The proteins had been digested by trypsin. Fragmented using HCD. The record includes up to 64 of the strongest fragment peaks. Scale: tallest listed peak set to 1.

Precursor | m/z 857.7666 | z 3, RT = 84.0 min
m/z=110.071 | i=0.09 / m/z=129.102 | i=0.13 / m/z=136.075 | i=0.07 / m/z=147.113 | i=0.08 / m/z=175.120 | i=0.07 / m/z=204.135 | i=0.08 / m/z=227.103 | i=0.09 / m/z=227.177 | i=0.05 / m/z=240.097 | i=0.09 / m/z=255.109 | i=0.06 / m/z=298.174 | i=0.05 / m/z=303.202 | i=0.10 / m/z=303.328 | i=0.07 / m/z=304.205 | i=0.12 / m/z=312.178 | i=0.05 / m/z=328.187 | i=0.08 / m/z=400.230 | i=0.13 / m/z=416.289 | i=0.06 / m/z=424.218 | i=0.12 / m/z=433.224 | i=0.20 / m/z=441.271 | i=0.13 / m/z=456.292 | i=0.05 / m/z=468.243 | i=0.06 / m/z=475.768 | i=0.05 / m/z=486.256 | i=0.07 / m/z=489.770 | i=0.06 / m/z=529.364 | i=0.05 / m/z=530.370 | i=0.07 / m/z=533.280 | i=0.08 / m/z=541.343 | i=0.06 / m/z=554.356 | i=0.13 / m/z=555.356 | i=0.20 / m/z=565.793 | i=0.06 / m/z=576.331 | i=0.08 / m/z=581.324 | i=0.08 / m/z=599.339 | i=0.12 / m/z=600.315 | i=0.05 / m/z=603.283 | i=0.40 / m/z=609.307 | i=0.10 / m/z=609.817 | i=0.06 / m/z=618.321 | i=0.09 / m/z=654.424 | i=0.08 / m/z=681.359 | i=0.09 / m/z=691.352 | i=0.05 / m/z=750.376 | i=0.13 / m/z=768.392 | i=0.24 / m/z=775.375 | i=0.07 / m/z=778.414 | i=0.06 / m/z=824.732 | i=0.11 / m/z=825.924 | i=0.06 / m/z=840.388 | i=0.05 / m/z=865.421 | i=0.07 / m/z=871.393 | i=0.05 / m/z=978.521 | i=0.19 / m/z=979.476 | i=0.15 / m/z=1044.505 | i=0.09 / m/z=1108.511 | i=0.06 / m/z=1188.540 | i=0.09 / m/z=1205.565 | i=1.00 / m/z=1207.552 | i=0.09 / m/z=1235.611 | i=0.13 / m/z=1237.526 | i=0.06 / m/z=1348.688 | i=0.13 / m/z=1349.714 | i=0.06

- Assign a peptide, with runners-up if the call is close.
  1. LDHTTLSPISTSIPENSSDLQTSK [99%]

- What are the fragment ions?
  imm(H) (110.07) | y1-H2O (129.10) | y1 (147.11) | internal-PE (227.10) | internal-LSP (298.17) | b8-H2O²⁺ (424.22) | b8²⁺ (433.22) | internal-PISTS (486.26) | b9²⁺ (489.77) | b10²⁺ (533.28) | y5 (576.33) | internal-PISTSI (599.34) | y11²⁺ (603.28) | b12-H2O²⁺ (618.32) | b6 (681.36) | y6 (691.35) | b7-H2O (750.38) | b7 (768.39) | y8 (865.42) | b9 (978.52) | y9 (979.48) | y20-NH3²⁺ (1044.51) | y10 (1108.51) | y11-NH3 (1188.54) | y11 (1205.57) | b12-H2O (1235.61) | b13-H2O (1348.69)

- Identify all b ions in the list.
  b6, b7, b8, b9 and b10.

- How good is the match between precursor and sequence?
  With a calculated m/z of 857.7643, the error comes to +2.6 ppm.